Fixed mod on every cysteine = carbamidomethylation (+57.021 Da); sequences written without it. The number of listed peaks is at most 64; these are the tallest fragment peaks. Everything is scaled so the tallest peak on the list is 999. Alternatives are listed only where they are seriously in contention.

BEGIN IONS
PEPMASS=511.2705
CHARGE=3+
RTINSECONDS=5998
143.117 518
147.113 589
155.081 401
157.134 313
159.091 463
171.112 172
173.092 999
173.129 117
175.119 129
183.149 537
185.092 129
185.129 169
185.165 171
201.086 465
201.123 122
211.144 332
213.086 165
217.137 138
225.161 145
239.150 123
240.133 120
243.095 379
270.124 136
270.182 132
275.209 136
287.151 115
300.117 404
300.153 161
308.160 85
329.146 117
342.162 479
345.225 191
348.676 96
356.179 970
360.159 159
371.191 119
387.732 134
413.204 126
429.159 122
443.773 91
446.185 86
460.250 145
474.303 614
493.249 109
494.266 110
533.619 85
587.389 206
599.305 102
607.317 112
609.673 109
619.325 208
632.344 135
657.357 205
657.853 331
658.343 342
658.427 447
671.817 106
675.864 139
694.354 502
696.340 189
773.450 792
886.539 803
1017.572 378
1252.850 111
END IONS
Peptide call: AEQWMLDALAQKK
Conf.: 50%
Other contenders: AEQWMIDALAQKK (50%)
I/L variants: identical fragment masses.
Precursor neutral mass: 1530.790 Da
Peaks accounted for (top candidate): 147.113 -> y1, 159.091 -> imm(W), 173.092 -> a2, 201.086 -> b2, 275.209 -> y2, 300.153 -> int. LDA, 329.146 -> b3, 360.159 -> int. MLD, 371.191 -> int. DALA, 443.773 -> y8(2+), 446.185 -> int. QWM, 474.303 -> y4, 587.389 -> y5, 657.357 -> y11-18(2+), 657.853 -> y11-17(2+), 658.427 -> y6, 773.450 -> y7, 886.539 -> y8, 1017.572 -> y9

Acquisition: Conditions of this sample: organism: Bdellovibrio bacteriovorus; material: cells; extract: whole cell extract; method: Q Exactive, HCD, 120 min gradient. The protein sample was treated with trypsin for digestion. Peptides were fragmented with HCD.